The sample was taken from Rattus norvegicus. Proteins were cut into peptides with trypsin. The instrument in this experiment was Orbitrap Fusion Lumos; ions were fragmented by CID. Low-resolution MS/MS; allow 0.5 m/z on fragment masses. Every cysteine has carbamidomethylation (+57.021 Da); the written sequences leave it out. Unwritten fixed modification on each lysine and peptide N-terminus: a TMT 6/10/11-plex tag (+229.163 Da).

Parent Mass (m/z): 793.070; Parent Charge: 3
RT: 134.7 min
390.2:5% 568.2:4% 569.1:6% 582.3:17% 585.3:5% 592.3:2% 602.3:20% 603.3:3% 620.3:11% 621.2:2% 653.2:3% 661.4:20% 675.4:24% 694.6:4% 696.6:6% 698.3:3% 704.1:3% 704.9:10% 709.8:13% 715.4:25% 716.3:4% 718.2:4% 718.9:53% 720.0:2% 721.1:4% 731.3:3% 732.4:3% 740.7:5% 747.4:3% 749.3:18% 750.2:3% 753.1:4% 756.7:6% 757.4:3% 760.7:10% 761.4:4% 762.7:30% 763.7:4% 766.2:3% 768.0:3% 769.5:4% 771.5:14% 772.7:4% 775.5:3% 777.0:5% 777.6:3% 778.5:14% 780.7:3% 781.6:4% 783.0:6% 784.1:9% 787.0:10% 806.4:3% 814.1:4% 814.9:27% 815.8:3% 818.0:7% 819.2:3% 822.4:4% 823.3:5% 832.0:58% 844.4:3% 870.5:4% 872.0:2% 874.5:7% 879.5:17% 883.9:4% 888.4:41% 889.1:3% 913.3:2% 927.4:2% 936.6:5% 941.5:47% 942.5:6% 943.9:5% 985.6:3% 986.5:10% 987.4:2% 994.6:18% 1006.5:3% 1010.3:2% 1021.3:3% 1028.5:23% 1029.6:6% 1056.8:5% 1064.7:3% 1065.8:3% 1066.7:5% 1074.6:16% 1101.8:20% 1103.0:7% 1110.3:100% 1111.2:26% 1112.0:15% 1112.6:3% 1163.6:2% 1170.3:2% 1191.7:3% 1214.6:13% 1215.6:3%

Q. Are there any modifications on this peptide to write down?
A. Negative.

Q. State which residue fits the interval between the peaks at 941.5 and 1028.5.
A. The separation is 87.0, consistent with serine (S) at residue mass 87.0.

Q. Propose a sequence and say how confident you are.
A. CTEEGKWSPELPVCAR (99%)

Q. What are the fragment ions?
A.
b10++	832.0
b8++	718.9
y8	941.5
b11++	888.4
y12++	814.9
y6	715.4
b7++	675.4
y9	1028.5
y5	602.3
y15++	994.6
b4	749.3
b6++	582.3
y13++ or b11-H2O++	879.5
y10	1214.6
b8-H2O++	709.8
b3	620.3
b13++	986.5
y8 M+1	942.5
y9 M+1	1029.6
y5-NH3	585.3
b1	390.2
y6 M+1	716.3
y7	844.4
y5 M+1	603.3
b4 M+1	750.2
y10 M+1	1215.6
b5	806.4
b4-H2O	731.3
b6	1163.6
b3 M+1	621.2

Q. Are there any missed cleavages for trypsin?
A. Cleavage was missed after K6, for a total of 1.

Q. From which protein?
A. Beta-2-glycoprotein 1 (Apoh, P26644), residues 76 to 91.